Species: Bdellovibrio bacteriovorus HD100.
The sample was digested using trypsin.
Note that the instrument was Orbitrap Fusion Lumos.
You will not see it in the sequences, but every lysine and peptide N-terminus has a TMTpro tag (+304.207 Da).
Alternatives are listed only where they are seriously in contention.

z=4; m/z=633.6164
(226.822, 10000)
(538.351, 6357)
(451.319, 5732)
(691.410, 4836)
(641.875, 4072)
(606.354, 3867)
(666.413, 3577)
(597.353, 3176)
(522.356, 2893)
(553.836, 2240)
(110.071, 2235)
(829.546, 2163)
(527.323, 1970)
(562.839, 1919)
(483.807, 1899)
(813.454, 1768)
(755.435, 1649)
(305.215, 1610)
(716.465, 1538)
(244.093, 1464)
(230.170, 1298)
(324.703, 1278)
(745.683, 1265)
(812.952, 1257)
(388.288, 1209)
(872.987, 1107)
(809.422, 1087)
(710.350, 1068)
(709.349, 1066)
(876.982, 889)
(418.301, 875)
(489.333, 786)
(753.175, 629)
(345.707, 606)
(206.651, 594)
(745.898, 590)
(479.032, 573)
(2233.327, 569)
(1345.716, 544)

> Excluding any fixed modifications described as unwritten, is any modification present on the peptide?
No, there is none to report.

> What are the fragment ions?
451.319 -> y1; 538.351 -> y2; 666.413 -> y3; 489.333 -> b2; 716.465 -> b4; 829.546 -> b5; 483.807 -> b6 2+; 527.323 -> b7 2+; 562.839 -> b8 2+; 606.354 -> b9 2+; 641.875 -> b10 2+; 691.410 -> b11 2+; 755.435 -> b12 2+; 812.952 -> b13 2+; 876.982 -> b14 2+; 324.703 -> y3-H2O 2+; 553.836 -> b8-H2O 2+; 597.353 -> b9-H2O 2+; 244.093 -> internal QD; 110.071 -> immonium H; 305.215 -> whole tag; 813.454 -> b13 2+ isotope

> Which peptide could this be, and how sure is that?
AIQVLHSASAVQDQLQSK
Confidence: confident

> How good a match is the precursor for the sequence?
With a calculated m/z of 633.6164, the error comes to 0.0 ppm.

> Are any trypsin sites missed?
Zero missed sites.

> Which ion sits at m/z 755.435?
You are looking at b12 2+ at m/z 755.435, which corresponds to the first 12 residues (AIQVLHSASAVQ), charge 2+.

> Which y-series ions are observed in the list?
y1, y2 and y3.